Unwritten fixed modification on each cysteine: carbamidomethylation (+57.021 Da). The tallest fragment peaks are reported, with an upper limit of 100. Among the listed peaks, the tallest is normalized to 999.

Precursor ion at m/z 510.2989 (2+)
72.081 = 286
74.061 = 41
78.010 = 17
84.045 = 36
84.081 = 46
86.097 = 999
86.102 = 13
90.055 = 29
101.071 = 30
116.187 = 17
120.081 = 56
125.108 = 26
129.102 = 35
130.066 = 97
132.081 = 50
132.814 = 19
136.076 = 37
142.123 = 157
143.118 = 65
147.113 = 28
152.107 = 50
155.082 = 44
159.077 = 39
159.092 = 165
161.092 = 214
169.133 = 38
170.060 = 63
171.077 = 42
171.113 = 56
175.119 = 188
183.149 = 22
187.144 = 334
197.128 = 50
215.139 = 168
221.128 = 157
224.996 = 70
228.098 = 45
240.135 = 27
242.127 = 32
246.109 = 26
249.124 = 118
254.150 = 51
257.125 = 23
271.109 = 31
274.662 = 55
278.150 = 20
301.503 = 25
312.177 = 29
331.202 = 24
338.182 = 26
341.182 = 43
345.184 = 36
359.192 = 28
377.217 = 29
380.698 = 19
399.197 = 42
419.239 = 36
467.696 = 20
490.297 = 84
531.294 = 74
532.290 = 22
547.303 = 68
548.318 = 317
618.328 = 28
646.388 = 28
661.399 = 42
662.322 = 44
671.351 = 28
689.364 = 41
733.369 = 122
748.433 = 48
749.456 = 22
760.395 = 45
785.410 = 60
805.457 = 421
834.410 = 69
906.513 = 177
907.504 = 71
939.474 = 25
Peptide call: ITGSLPLYR (high)
Chemical formula: C47H78N12O13
Error: +2.1 ppm
Explained intensity: 50%
Bond coverage: 7 of 8
Observed mass: 1018.583 Da
Order taken from the database: P6-L7
Peak assignments:
- y1, 175.119
- y2, 338.182
- y4, 548.318
- y4^2, 274.662
- y5, 661.399
- y5^2, 331.202
- y6, 748.433
- y7, 805.457
- y8, 906.513
- b2, 215.139
- b4, 359.192
- y4-NH3, 531.294
- b2-H2O, 197.128
- b3-H2O, 254.150
- b4-H2O, 341.182
- a2, 187.144
- TG internal, 159.077
- TGS-H2O internal, 228.098
- TGS internal, 246.109
- T immonium, 74.061
- L/I immonium, 86.097
- Y immonium, 136.076

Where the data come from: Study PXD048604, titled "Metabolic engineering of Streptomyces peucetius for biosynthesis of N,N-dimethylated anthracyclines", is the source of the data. Species: Streptomyces peucetius subsp. caesius. The peptides result from digestion with trypsin. Instrument and fragmentation method: Q Exactive HF, HCD.